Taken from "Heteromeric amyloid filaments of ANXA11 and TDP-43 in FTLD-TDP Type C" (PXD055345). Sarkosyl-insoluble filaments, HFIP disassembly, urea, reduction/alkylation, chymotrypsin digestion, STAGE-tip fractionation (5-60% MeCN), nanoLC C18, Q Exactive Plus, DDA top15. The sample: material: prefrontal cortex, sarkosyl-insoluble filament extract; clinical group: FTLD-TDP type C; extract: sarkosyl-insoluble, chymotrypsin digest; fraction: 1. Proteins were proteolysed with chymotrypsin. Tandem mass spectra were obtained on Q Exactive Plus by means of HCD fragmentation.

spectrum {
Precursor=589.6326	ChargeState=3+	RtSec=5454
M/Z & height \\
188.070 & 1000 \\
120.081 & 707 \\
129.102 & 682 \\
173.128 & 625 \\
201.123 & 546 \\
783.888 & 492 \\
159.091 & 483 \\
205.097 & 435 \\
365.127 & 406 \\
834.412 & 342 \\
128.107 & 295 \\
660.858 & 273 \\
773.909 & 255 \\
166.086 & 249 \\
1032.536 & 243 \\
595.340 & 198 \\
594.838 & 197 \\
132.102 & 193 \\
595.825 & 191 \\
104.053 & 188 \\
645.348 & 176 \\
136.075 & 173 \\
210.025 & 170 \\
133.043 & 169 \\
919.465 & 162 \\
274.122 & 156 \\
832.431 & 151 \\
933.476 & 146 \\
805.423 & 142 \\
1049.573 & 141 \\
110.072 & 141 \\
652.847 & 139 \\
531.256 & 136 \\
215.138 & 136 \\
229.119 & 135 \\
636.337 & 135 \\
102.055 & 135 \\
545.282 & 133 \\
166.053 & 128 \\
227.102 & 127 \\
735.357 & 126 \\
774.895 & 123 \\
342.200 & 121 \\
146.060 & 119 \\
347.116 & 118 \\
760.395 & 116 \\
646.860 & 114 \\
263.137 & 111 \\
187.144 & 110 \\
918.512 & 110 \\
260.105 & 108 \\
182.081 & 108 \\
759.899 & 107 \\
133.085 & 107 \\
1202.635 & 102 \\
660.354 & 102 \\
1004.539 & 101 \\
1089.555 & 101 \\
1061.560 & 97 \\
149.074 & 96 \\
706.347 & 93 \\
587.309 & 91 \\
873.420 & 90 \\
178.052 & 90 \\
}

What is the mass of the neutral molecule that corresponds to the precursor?
1765.876 Da [(m/z − 1.00728) × 3].

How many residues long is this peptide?
14 amino acid residues.

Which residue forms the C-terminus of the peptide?
Tryptophan, i.e. W.

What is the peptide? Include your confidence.
- VTFDRSVNIKEIC(cam)W (secure, 99%)

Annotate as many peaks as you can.
120.081 → imm F
173.128 → a2
201.123 → b2
783.888 → y12++
159.091 → imm W
205.097 → y1
365.127 → y2
834.412 → y13++
1032.536 → b9
645.348 → b11++
133.043 → imm C(cam)
919.465 → b8
274.122 → IC(cam) internal
805.423 → b7
652.847 → y10++
531.256 → KEIC(cam) internal
636.337 → b11-H2O++
102.055 → imm E
735.357 → y5
774.895 → y12-H2O++
347.116 → y2-H2O
1061.560 → y8
706.347 → b6

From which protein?
Serrate RNA effector molecule homolog (SRRT, Q9BXP5), residues 467 to 480.

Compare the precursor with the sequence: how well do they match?
The error is -3.5 ppm, given a calculated m/z of 589.6347.